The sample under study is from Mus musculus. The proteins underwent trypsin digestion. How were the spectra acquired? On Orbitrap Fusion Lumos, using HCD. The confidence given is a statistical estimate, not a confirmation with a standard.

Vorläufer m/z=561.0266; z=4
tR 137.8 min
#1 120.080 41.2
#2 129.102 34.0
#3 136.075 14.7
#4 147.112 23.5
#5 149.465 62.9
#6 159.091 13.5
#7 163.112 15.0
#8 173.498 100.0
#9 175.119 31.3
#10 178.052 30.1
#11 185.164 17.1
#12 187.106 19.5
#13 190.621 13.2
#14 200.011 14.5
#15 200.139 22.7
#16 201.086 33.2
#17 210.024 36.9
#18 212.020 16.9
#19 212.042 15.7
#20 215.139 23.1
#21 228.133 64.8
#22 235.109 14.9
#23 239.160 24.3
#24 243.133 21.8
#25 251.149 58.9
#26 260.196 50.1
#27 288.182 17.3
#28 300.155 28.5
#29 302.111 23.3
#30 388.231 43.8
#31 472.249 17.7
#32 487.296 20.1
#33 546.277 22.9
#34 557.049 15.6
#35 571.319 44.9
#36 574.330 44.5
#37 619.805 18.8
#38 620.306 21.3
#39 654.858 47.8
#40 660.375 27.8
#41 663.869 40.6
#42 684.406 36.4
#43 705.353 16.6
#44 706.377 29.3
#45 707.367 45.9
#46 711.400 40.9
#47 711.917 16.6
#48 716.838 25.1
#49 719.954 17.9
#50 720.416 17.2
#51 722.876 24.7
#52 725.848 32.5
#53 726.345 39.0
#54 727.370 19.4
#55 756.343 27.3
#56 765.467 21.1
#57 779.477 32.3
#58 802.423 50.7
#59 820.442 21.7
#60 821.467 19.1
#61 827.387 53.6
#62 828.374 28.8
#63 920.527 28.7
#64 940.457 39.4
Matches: {"LHTLVTEHC[Carbamidomethyl]FPDMVWDLK": 0.90}
Modified residues: carbamidomethylation on C9 | Monoisotopic mass: 2240.0758 Da | Precursor error: +0.7 ppm | Share of listed intensity explained: 21% | Bond coverage: 7 of 17 | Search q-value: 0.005 | Taxon: Mus musculus | Precursor neutral mass: 2240.077 Da
Identified fragments:
* 251.149 = b2
* 260.196 = y2
* 120.080 = F immonium
* 726.345 = b12^2+ 13C
* 129.102 = y1-18
* 725.848 = b12^2+
* 660.375 = y5
* 716.838 = b12-18^2+
* 147.112 = y1
* 546.277 = b9^2+
* 620.306 = b10^2+ 13C
* 619.805 = b10^2+
* 159.091 = W immonium